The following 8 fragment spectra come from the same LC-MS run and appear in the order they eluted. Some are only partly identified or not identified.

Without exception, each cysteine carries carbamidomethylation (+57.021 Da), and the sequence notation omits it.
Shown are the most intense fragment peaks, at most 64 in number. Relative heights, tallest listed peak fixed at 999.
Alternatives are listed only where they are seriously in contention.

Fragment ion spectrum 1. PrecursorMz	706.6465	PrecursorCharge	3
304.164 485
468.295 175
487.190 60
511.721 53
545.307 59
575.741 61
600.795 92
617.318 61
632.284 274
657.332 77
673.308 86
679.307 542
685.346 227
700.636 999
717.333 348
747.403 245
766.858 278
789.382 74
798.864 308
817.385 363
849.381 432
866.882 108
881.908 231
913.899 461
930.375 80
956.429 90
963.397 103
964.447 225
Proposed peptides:
- QYETM(+31.99)AVLRPDM(+15.99)SEDER (40%)
Annotation: {"y2": 304.164, "y9^2": 575.741, "y10^2": 632.284, "y12^2": 717.333, "y13^2": 798.864, "y14^2": 849.381, "y15^2": 913.899, "y8-CH4SO": 930.375, "y11-NH3^2": 673.308, "y13-CH4SO^2": 766.858, "b16-H2O^2": 963.397, "prec-H2O^3": 700.636}

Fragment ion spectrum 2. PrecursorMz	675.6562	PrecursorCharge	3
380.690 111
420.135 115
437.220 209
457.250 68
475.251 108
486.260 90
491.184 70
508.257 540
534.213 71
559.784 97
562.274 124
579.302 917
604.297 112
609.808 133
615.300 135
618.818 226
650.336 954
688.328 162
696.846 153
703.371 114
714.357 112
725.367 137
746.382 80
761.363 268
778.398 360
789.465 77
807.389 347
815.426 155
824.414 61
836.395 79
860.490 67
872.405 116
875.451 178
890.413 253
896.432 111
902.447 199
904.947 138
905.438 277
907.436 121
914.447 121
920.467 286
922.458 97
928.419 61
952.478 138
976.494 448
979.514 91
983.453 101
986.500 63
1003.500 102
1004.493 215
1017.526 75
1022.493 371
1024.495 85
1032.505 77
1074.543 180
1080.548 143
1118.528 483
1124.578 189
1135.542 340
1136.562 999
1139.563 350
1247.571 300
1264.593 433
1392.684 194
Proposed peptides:
- DTSTEVKELDEQAAAVM(+31.99)R (85%)
PTMs: dioxidation on M17 | Precursor mass error: +4.9 ppm | Stretches of unproven order: D1-T2, S3-E5, V16-R18
Annotation: {"y3": 437.220, "y4": 508.257, "y5": 579.302, "y6": 650.336, "y7": 778.398, "y8": 907.436, "y10": 1135.542, "y11": 1264.593, "y12": 1392.684, "y12^2": 696.846, "y13^2": 746.382, "y16^2": 904.947, "b5": 534.213, "b7": 761.363, "b8": 890.413, "b9": 1003.500, "b10": 1118.528, "b11": 1247.571, "b12^2": 688.328, "y5-NH3": 562.274, "y16-NH3^2": 896.432, "b8-H2O": 872.405, "int(EVKE)": 486.260}

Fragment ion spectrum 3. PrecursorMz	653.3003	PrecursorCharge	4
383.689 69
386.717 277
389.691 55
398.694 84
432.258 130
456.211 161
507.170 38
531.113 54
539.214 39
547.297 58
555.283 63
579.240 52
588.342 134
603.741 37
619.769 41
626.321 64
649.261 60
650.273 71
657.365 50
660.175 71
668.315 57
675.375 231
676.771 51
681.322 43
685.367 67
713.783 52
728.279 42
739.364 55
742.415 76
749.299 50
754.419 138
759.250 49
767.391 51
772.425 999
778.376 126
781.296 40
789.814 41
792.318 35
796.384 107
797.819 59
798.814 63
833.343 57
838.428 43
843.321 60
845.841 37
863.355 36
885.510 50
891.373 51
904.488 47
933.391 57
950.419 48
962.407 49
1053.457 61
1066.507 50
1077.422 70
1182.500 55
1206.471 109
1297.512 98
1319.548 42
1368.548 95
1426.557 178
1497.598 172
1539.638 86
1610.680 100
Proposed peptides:
- NNAGYPHNVVFDEDEIPSGVDVAK with an aluminium ion in place of three protons (+23.958 Da); the site is not settled (40%)
Annotation: {"y6": 588.342, "y7": 675.375, "y8": 772.425, "y8^2": 386.717, "y9": 885.510, "b10": 1066.507, "b12^2": 676.771, "b14^2": 798.814, "b15^2": 863.355, "y7-H2O": 657.365, "y8-H2O": 754.419, "b9-NH3": 950.419, "b14-H2O^2": 789.814, "int(PSGVD)": 456.211, "int(PSGVDV)": 555.283}

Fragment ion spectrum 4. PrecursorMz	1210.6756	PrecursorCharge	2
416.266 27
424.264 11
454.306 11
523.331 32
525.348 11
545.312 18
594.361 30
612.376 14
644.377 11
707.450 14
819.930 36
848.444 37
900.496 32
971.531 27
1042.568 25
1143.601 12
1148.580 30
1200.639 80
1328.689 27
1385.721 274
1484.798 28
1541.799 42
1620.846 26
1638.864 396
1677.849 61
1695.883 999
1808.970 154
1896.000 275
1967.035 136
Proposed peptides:
- LAVGLASIGPGVGQGTAAGQAVEGIAR (99%)
PTMs: none | Precursor mass error: +7.6 ppm | Stretches of unproven order: L1-L5, G19-A21, G24-R27
Annotation: {"y4": 416.266, "y5": 545.312, "y6": 644.377, "y9": 900.496, "y10": 971.531, "y11": 1042.568, "y12": 1143.601, "y13": 1200.639, "y14": 1328.689, "y15": 1385.721, "y16": 1484.798, "y17": 1541.799, "y18": 1638.864, "y18^2": 819.930, "y19": 1695.883, "y19^2": 848.444, "y20": 1808.970, "y21": 1896.000, "y22": 1967.035, "b5": 454.306, "b6": 525.348, "b7": 612.376, "y18-H2O": 1620.846, "b7-H2O": 594.361, "b8-H2O": 707.450}

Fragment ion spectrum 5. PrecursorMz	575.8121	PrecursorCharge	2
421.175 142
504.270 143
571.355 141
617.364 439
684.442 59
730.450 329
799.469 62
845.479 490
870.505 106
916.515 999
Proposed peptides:
- SFADIITS(+27.99)IR (55%)
- SFADIIT(+27.99)SIR (30%)
Too few site-determining ions to place the modification firmly.
Source protein: Cytochrome b559 subunit alpha (psbE, P56779) | Residues: 9-18
Annotation for the first candidate: {"y5": 617.364, "y6": 730.450, "y7": 845.479, "y8": 916.515, "b4": 421.175}

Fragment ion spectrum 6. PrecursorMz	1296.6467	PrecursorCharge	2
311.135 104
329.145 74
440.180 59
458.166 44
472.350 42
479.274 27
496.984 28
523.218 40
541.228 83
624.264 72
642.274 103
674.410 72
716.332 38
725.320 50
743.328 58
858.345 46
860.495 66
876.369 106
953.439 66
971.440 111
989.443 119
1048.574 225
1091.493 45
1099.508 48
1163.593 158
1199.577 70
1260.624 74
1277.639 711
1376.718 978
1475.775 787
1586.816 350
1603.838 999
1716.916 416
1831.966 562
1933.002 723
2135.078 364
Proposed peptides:
- EAQETTTDIQVVNDSTWDSLVLK (99%)
PTMs: none | Precursor mass error: +7.2 ppm | Stretches of unproven order: E1-Q3, S15-T16, D18-S19, L20-K23
Annotation: {"y4": 472.350, "y6": 674.410, "y7": 860.495, "y9": 1048.574, "y10": 1163.593, "y11": 1277.639, "y12": 1376.718, "y13": 1475.775, "y14": 1603.838, "y15": 1716.916, "y16": 1831.966, "y17": 1933.002, "y19": 2135.078, "b3": 329.145, "b8": 876.369, "b9": 989.443, "y11-NH3": 1260.624, "y14-NH3": 1586.816, "b3-H2O": 311.135, "b4-H2O": 440.180, "b5-H2O": 541.228, "b6-H2O": 642.274, "b7-H2O": 743.328, "b8-H2O": 858.345, "b9-H2O": 971.440, "b10-H2O": 1099.508}

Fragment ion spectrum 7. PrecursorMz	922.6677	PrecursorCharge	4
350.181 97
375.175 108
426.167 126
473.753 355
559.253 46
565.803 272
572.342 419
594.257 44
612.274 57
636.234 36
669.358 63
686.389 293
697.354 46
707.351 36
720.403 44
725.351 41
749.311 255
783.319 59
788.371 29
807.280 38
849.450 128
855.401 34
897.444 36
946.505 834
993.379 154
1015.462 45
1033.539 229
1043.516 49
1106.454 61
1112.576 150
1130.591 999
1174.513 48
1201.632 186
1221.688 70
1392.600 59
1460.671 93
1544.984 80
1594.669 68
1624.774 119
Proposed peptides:
- SVYFDLEDLGNTTGQWDVYGSDAPSPYNPLQSK plus an aluminium ion in place of three protons (+23.958 Da), site not determined (40%)
Annotation: {"y5": 572.342, "y6": 686.389, "y7": 849.450, "y8": 946.505, "y8^2": 473.753, "y9": 1033.539, "y10": 1130.591, "y10^2": 565.803, "y11": 1201.632, "b5": 636.234, "b6": 749.311, "b8": 993.379, "b9": 1106.454, "y6-NH3": 669.358, "y10-H2O": 1112.576, "int(PSPYN)": 559.253}

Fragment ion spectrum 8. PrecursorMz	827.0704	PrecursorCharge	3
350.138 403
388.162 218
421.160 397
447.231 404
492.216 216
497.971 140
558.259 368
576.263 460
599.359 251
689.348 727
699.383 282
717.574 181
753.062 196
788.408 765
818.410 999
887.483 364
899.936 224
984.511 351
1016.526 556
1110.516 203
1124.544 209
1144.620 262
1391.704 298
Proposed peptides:
- DAYAFLYPFGW(+3.99)QEVVIEGQDK (35%)
Annotation: {"y5": 576.263, "y6": 689.348, "y7": 788.408, "y8": 887.483, "y9": 1016.526, "y14^2": 818.410, "y15^2": 899.936, "b3": 350.138, "y5-H2O": 558.259}

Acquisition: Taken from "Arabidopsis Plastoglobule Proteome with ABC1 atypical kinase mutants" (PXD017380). The analysed material came from Arabidopsis thaliana. Recorded for this sample: strain: Col-0; time: 2.5 weeks growth; medium: soil, 16 hour photoperiod. The protein sample was treated with trypsin for digestion. The data come from Q Exactive.